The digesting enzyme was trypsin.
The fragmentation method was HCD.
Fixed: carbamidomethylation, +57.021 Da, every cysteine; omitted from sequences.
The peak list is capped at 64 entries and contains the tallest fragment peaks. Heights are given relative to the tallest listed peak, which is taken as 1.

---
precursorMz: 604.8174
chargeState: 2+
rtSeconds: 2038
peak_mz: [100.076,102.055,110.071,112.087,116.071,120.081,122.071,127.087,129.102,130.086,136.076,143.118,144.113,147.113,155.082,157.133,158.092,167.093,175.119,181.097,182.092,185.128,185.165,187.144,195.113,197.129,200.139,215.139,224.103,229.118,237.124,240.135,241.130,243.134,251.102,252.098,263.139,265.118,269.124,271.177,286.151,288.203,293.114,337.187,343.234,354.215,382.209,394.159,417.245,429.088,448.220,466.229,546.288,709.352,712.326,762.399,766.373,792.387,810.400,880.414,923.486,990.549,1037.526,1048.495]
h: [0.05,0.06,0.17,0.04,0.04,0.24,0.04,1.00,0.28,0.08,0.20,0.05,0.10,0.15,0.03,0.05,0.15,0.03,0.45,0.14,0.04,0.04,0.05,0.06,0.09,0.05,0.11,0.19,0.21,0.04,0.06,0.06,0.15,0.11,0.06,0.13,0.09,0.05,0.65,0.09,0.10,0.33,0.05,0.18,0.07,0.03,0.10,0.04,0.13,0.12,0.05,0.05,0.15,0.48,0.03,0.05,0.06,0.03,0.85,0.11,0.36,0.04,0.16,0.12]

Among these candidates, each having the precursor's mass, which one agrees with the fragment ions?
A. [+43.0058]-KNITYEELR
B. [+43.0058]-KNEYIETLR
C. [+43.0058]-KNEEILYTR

A; [+43.0058]-KNITYEELR. Number of matched b and y ions: 10 for A, 5 for B and 4 for C.

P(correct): 0.99
Fragment annotation: y1 +R = 175.119; y2 +L = 288.203; y3 +E = 417.245; y4 +E = 546.288; y5 +Y = 709.352; y6 +T = 810.400; y7 +I = 923.486; y8 +N = 1037.526; b2 +[+43.0058]-KN = 286.151; b6 = 792.387; y1-NH3 = 158.092; y2-NH3 = 271.177; b2-NH3 = 269.124; b3-NH3 = 382.209; a1 = 144.113; internal IT-CO = 187.144; internal IT-H2O = 197.129; internal IT = 215.139; internal TY-CO = 237.124; internal EL = 243.134; internal TY = 265.118; internal YE = 293.114; internal TYE = 394.159; immonium E = 102.055; immonium R-NH3 = 112.087; immonium Y = 136.076